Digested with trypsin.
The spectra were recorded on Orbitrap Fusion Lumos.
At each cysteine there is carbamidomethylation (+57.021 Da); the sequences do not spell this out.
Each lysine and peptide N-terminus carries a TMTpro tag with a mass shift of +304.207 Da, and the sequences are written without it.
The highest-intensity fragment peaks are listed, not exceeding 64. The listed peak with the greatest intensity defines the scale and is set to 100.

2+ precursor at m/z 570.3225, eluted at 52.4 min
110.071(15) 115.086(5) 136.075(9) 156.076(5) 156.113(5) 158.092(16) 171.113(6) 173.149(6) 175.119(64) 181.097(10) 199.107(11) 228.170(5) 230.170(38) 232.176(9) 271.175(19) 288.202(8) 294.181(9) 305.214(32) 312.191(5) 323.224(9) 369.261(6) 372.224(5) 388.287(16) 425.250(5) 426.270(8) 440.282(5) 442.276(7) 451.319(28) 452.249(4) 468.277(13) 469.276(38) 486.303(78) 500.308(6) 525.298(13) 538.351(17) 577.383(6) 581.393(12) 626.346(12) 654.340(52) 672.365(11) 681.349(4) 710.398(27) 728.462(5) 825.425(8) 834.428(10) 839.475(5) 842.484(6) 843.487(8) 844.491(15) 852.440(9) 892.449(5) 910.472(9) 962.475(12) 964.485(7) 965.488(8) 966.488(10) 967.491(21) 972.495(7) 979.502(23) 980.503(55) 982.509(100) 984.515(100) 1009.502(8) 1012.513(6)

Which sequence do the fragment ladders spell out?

At charge 2+, a precursor m/z of 570.3225 gives a neutral mass of 1138.630 Da.

From the C-terminus, the y series, with water plus one proton (19.018) as its origin:
y1 175.119: +156.101 = R
y2 288.202: +113.083 = L/I
y4 486.303: +198.101 = perhaps P + T (order unknown)
y? 672.365: +186.062 = perhaps W, or A + D, or E + G (order unknown)
Beyond the last y ion, up to the whole peptide (MH+): 467.27 = Y with the terminal +304.21

b ladder from the N-terminus, baseline proton = 1.007:
b1 468.277: +467.270 = Y with the terminal +304.21
b2 525.298: +57.021 = G
b3 654.340: +129.042 = E
b5 852.440: +198.100 = perhaps P + T (order unknown)
Difference between MH+ less water and the last b ion: 269.19 = perhaps L/I + R (order unknown)

The steps fix YGE[198.100 Da]LR, where a mass stands for residues that they leave open. L stands for leucine or isoleucine, which have the same mass.

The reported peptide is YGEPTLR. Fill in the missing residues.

198.100 = PT (calculated 198.100)
Calculated mass 1138.631 Da; observed 1138.630 Da.

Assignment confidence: 99%
Interpreted peaks:
175.119,y(1)
288.202,y(2)
486.303,y(4)
672.365,y(6)
468.277,b(1)
525.298,b(2)
654.340,b(3)
852.440,b(5)
158.092,y(1)-NH3
271.175,y(2)-NH3
372.224,y(3)-NH3
469.276,y(4)-NH3
834.428,b(5)-H2O
440.282,a(1)
626.346,a(3)
294.181,int(PTL-H2O)
312.191,int(PTL)
136.075,Imm-Y
305.214,whole tag